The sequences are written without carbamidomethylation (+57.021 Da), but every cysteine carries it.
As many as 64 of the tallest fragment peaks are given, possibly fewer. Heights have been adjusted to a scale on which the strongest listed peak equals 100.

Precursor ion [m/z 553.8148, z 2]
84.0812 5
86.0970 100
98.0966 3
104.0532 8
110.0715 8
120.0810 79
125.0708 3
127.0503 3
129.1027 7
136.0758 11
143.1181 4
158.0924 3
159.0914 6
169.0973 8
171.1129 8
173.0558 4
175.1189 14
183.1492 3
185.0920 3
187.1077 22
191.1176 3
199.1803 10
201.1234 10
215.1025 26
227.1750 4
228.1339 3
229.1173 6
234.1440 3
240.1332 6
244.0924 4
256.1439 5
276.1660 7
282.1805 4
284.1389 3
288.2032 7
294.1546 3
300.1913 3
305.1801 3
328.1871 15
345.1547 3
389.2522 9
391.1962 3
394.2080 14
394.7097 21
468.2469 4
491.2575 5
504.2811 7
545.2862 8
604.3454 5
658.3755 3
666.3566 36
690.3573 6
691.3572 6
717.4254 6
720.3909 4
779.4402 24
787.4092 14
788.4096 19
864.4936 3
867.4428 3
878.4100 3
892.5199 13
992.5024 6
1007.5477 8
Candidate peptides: {"VDLLNYITR": "almost certain"}
PTMs: none
Error: +1.7 ppm
Intensity explained: 51%
Bonds covered: 7 of 8
Organism: Nematostella vectensis
Observed mass: 1105.615 Da
Stretches of unproven order: N5-Y6
Interpreted peaks:
84.0812 5 unknown
86.0970 100 L/I immonium
98.0966 3 unknown
104.0532 8 unknown
110.0715 8 unknown
120.0810 79 unknown
125.0708 3 unknown
127.0503 3 unknown
129.1027 7 unknown
136.0758 11 Y immonium
143.1181 4 unknown
158.0924 3 y1-NH3
159.0914 6 unknown
169.0973 8 unknown
171.1129 8 unknown
173.0558 4 unknown
175.1189 14 y1
183.1492 3 unknown
185.0920 3 unknown
187.1077 22 a2
191.1176 3 unknown
199.1803 10 internal LL-CO
201.1234 10 internal DL-CO
215.1025 26 b2
227.1750 4 internal LL
228.1339 3 internal LN
229.1173 6 internal DL
234.1440 3 unknown
240.1332 6 unknown
244.0924 4 unknown
256.1439 5 unknown
276.1660 7 y2
282.1805 4 unknown
284.1389 3 unknown
288.2032 7 unknown
294.1546 3 unknown
300.1913 3 a3
305.1801 3 unknown
328.1871 15 b3
345.1547 3 unknown
389.2522 9 y3
391.1962 3 internal LNY
394.2080 14 unknown
394.7097 21 unknown
468.2469 4 unknown
491.2575 5 unknown
504.2811 7 y8++
545.2862 8 unknown
604.3454 5 unknown
658.3755 3 unknown
666.3566 36 y5
690.3573 6 unknown
691.3572 6 unknown
717.4254 6 unknown
720.3909 4 unknown
779.4402 24 y6
787.4092 14 unknown
788.4096 19 unknown
864.4936 3 unknown
867.4428 3 unknown
878.4100 3 unknown
892.5199 13 y7
992.5024 6 unknown
1007.5477 8 y8

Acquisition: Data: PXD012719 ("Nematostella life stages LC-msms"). Origin (species): Nematostella vectensis. Protein cleavage by trypsin. Which instrument and fragmentation? Q Exactive and HCD.